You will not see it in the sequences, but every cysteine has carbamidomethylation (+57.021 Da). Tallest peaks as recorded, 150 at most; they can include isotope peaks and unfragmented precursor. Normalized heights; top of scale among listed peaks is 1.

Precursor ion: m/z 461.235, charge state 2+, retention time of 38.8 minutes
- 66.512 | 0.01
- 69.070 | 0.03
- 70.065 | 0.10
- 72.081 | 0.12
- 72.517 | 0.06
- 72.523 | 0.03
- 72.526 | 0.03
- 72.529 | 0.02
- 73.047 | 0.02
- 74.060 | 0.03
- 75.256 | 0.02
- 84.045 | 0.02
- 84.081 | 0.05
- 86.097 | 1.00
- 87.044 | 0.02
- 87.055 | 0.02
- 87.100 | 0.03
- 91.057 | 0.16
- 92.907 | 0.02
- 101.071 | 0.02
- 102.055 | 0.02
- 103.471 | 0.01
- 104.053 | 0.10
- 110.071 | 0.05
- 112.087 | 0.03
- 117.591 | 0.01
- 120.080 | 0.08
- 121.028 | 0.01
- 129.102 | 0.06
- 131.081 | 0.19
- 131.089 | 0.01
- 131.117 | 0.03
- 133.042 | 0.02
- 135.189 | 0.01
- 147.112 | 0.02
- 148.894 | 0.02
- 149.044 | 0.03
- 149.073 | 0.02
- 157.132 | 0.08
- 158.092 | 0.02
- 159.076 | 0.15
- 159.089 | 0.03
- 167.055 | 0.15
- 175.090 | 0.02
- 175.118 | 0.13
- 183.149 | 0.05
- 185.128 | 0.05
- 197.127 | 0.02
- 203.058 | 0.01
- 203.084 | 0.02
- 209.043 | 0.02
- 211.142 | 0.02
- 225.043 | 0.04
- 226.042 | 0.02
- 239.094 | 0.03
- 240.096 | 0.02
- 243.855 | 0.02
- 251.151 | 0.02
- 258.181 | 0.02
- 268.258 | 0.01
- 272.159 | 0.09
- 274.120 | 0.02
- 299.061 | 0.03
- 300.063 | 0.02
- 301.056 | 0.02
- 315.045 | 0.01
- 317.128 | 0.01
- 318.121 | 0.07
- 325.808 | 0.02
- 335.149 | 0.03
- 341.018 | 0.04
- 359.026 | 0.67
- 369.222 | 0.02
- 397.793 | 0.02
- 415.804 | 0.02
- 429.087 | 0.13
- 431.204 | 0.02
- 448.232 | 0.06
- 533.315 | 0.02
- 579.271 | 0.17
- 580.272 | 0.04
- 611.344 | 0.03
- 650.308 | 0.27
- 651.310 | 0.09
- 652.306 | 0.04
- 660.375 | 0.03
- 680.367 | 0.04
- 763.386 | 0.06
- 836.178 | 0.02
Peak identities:
175.118	y1+ +R
335.149	y2+ +C
448.232	y3+ +L
579.271	y4+ +M
650.308	y5+ +A
763.386	y6+ +I
159.076	b2+ +SA
272.159	b3+ +I
158.092	y1-NH3+
318.121	y2-NH3+
431.204	y3-NH3+
131.081	a2+
157.132	int(AI-CO)
175.090	int(AM-CO)
185.128	int(AI)
203.084	int(AM)
274.120	int(LC)
86.097	L/I immonium
104.053	M immonium
112.087	R-NH3 immonium
133.042	C(cam) immonium
87.100	L/I immonium 13C
580.272	y4+ 13C
651.310	y5+ 13C
Candidate sequences:
  SAIAMLCR (prob. 0.99)
Modified residues: only the fixed ones | Chemical formula: C37H68N12O11S2 | Calculated monoisotopic mass: 920.4572 Da | Intensity explained: 49% | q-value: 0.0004 | Protein: Putative Cytochrome P450 (NITMOv2_0520, A0A0K2G7L5) | Location: 453-460 | Species: Nitrospira moscoviensis | Neutral mass: 920.455 Da | Stretches of unproven order: S1-A2

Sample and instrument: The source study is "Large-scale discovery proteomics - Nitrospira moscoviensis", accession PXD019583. Species sampled: Nitrospira moscoviensis. Sample details: run type: fraction series; strain: M-1; genome: NZ_CP011801.1; material: cells; medium: NOB mineral salts medium with nitrite; setting: membrane bioreactor, steady state; extract: soluble protein fraction, high pH reversed-phase fractionated; fraction: high pH fraction 5. enzyme=trypsin. Instrument = Q Exactive.